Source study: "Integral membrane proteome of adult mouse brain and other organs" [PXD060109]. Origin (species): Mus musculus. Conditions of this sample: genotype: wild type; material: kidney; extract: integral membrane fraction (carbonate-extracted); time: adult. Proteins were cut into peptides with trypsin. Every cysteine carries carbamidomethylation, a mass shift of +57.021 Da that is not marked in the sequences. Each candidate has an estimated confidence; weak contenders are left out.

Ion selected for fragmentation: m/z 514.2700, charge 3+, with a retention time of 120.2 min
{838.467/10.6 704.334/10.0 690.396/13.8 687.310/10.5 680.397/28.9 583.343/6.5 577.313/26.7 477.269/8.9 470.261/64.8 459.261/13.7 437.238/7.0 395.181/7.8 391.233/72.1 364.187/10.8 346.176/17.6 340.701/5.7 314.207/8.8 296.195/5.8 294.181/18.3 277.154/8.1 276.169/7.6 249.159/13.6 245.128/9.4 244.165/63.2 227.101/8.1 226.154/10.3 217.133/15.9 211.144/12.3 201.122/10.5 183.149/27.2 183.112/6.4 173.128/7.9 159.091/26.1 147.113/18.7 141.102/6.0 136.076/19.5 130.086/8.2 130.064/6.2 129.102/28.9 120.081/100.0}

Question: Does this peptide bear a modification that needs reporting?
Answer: No, there is none to report.

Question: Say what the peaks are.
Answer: y1 +K (147.113) | y2 +F (294.181) | y3 +P (391.233) | y4 +W (577.313) | y5 +L (690.396) | b2 +FK (276.169) | b6 (704.334) | y1-18 (129.102) | y1-17 (130.086) | y2-17 (277.154) | b6-17 (687.310) | PF-28 internal (217.133) | PF internal (245.128) | immonium F (120.081) | immonium W (159.091)

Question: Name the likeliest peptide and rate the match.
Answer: FKEANNFLWPFK (0.99)

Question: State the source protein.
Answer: Large ribosomal subunit protein uL30 (Rpl7, P14148), residues 223 to 234.

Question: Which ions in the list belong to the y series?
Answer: y1, y2, y3, y4 and y5.

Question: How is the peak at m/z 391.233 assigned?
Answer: Peak at m/z 391.233, assigned y3: the last 3 residues (PFK), charge 1+.